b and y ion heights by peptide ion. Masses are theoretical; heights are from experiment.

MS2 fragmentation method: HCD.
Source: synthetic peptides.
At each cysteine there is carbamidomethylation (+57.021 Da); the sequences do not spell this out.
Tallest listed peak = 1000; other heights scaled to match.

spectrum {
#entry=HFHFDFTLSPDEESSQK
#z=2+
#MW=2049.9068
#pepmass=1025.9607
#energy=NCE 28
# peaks
    275.171  60 <y2>
    285.135  1000 <b2>
    362.203  80 <y3>
    422.194  230 <b3>
    449.235  260 <y4>
    460.204  70 <y8++>
    569.262  130 <b4>
    578.278  180 <y5>
    684.289  230 <b5>
    707.321  440 <y6>
    831.357  210 <b6>
    883.897  590 <y15++>
    919.400  590 <y8>
    932.405  150 <b7>
    952.908  50 <b16++>
    957.431  130 <y16++>
    1006.432  550 <y9>
    1045.489  190 <b8>
    1119.516  150 <y10>
    1132.521  270 <b9>
    1220.564  140 <y11>
    1367.633  150 <y12>
    1482.659  80 <y13>
    1629.728  80 <y14>
}

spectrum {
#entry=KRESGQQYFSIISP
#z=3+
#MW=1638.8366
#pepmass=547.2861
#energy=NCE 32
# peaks
    116.071  1000 <y1>
    203.103  750 <y2>
    407.712  30 <b7++>
    489.244  60 <b8++>
    562.778  70 <b9++>
    606.294  190 <b10++>
    662.836  150 <b11++>
    686.358  20 <b6>
    719.378  30 <b12++>
    762.894  20 <b13++>
    814.417  30 <b7>
    977.480  20 <b8>
}

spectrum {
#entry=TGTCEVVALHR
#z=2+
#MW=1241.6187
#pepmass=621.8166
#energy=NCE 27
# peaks
    159.076  160 <b2>
    175.119  390 <y1>
    260.124  140 <b3>
    312.178  430 <y2>
    425.262  320 <y3>
    492.258  490 <y8++>
    496.299  760 <y4>
    542.782  370 <y9++>
    549.197  180 <b5>
    571.293  310 <y10++>
    595.367  1000 <y5>
    648.266  260 <b6>
    694.436  750 <y6>
    747.334  120 <b7>
    823.478  590 <y7>
    983.509  490 <y8>
    1068.514  120 <b10>
    1084.557  80 <y9>
}

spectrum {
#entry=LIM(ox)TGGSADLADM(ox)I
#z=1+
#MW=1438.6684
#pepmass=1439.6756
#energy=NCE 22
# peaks
    747.371  500 <b8>
    764.349  230 <y7>
    851.382  160 <y8>
    862.398  1000 <b9>
    908.403  370 <y9>
    965.424  440 <y10>
    975.482  960 <b10>
    1066.472  640 <y11>
    1213.508  710 <y12>
}

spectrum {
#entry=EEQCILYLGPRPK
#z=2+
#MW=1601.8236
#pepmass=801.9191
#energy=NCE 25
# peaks
    244.166  130 <y2>
    259.092  70 <b2>
    387.151  90 <b3>
    497.319  230 <y4>
    547.182  150 <b4>
    554.341  1000 <y5>
    608.847  90 <y10++>
    660.266  210 <b5>
    667.425  540 <y6>
    672.876  550 <y11++>
    737.398  170 <y12++>
    773.350  170 <b6>
    830.488  760 <y7>
    936.413  150 <b7>
    943.572  880 <y8>
    1049.497  80 <b8>
    1056.656  260 <y9>
    1216.687  290 <y10>
    1344.746  40 <y11>
    1359.673  80 <b11>
}

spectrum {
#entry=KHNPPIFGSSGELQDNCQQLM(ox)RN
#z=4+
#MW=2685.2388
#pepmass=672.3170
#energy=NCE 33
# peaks
    133.061  330 <y1>
    239.132  100 <b4++>
    266.161  250 <b2>
    275.144  80 <y4++>
    287.658  260 <b5++>
    289.162  810 <y2>
    339.174  30 <y5++>
    344.200  170 <b6++>
    380.204  630 <b3>
    403.203  30 <y6++>
    417.735  160 <b7++>
    417.875  10 <b12+++>
    436.197  760 <y3>
    446.245  120 <b8++>
    455.570  10 <b13+++>
    477.257  110 <b4>
    483.218  80 <y7++>
    489.761  140 <b9++>
    533.277  100 <b10++>
    540.240  40 <y8++>
    549.281  710 <y4>
    561.788  210 <b11++>
    574.310  30 <b5>
    626.309  1000 <b12++>
    627.956  20 <b17+++>
    677.340  510 <y5>
    682.852  300 <b13++>
    687.394  310 <b6>
    718.324  20 <y11++>
    746.881  140 <b14++>
    804.394  150 <b15++>
    805.398  300 <y6>
    834.462  130 <b7>
    861.416  80 <b16++>
    891.484  60 <b8>
    941.431  50 <b17++>
    965.429  100 <y7>
    978.516  50 <b9>
    1005.460  40 <b18++>
    1069.490  40 <b19++>
    1079.472  60 <y8>
    1122.569  30 <b11>
    1194.499  60 <y9>
    1251.612  50 <b12>
}

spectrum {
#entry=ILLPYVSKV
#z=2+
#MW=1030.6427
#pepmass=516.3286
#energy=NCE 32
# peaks
    118.086  50 <y1>
    227.175  1000 <b2>
    246.181  80 <y2>
    333.213  180 <y3>
    340.259  60 <b3>
    346.703  270 <y6++>
    403.245  90 <y7++>
    432.282  130 <y4>
    595.345  100 <y5>
    692.398  790 <y6>
    805.482  420 <y7>
    918.566  110 <y8>
}

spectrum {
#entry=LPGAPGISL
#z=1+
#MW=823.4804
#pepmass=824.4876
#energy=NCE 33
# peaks
    211.144  40 <b2>
    219.134  60 <y2>
    268.166  470 <b3>
    332.218  40 <y3>
    339.203  190 <b4>
    389.239  20 <y4>
    436.255  20 <b5>
    486.292  1000 <y5>
    493.277  210 <b6>
    557.329  50 <y6>
    606.361  110 <b7>
    693.393  30 <b8>
    711.404  140 <y8>
}

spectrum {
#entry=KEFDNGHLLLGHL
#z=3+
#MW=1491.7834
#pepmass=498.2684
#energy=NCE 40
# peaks
    132.102  159 <y1>
    258.145  80 <b2>
    269.161  1000 <y2>
    326.182  773 <y3>
    401.750  102 <y7++>
    405.213  68 <b3>
    414.685  659 <b7++>
    430.261  34 <y8++>
    439.266  500 <y4>
    471.227  250 <b8++>
    487.283  57 <y9++>
    520.240  114 <b4>
    527.769  80 <b9++>
    544.796  57 <y10++>
    552.350  421 <y5>
    618.330  23 <y11++>
    634.283  23 <b5>
    665.434  205 <y6>
    682.852  11 <y12++>
    691.305  205 <b6>
    802.493  57 <y7>
    828.363  250 <b7>
    859.515  34 <y8>
    941.448  45 <b8>
    973.558  23 <y9>
    1054.532  23 <b9>
    1088.585  34 <y10>
    1224.637  11 <b11>
}

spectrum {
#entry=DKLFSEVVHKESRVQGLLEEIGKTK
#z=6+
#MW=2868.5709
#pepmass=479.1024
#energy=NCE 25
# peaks
    217.142  36 <y4++>
    244.129  91 <b2>
    273.684  91 <y5++>
    296.160  73 <b5++>
    338.205  18 <y6++>
    357.213  218 <b3>
    360.682  36 <b6++>
    402.727  36 <y7++>
    433.277  273 <y4>
    459.269  91 <y8++>
    504.282  309 <b4>
    519.970  73 <y14+++>
    546.361  109 <y5>
    562.984  36 <y15+++>
    591.314  73 <b5>
    592.327  1000 <b10++>
    605.683  55 <y16+++>
    613.995  36 <b16+++>
    651.369  55 <y17+++>
    651.690  109 <b17+++>
    675.404  55 <y6>
    684.392  18 <y18+++>
    689.385  73 <b18+++>
    717.415  36 <y19+++>
    720.356  91 <b6>
    732.399  55 <b19+++>
    804.446  36 <y7>
}

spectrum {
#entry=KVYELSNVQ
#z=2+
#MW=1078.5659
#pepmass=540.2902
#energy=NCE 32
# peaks
    147.076  1000 <y1>
    228.171  30 <b2>
    246.145  180 <y2>
    317.184  10 <b5++>
    391.234  50 <b3>
    447.220  20 <y4>
    520.277  110 <b4>
    560.304  190 <y5>
    633.361  150 <b5>
    720.393  70 <b6>
    834.436  270 <b7>
    933.504  140 <b8>
}

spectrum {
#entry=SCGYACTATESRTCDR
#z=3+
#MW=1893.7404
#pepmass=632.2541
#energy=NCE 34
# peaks
    175.119  170 <y1>
    248.070  120 <b2>
    305.091  80 <b3>
    397.682  50 <y6++>
    512.727  30 <y8++>
    548.246  30 <y9++>
    551.224  30 <y4>
    598.770  100 <y10++>
    678.785  300 <y11++>
    714.304  570 <y12++>
    794.357  30 <y6>
    795.835  240 <y13++>
    824.346  1000 <y14++>
}

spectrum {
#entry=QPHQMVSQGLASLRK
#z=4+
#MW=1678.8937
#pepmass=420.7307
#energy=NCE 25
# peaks
    147.113  63 <y1>
    252.169  76 <y4++>
    287.687  165 <y5++>
    303.214  25 <y2>
    344.229  38 <y6++>
    363.178  51 <b3>
    372.740  215 <y7++>
    404.692  25 <b7++>
    416.298  76 <y3>
    436.769  152 <y8++>
    480.285  1000 <y9++>
    485.601  25 <y13+++>
    497.232  76 <b9++>
    503.330  443 <y4>
    517.952  25 <y14+++>
    529.819  240 <y10++>
    574.367  861 <y5>
    595.340  63 <y11++>
    687.451  63 <y6>
    744.473  291 <y7>
}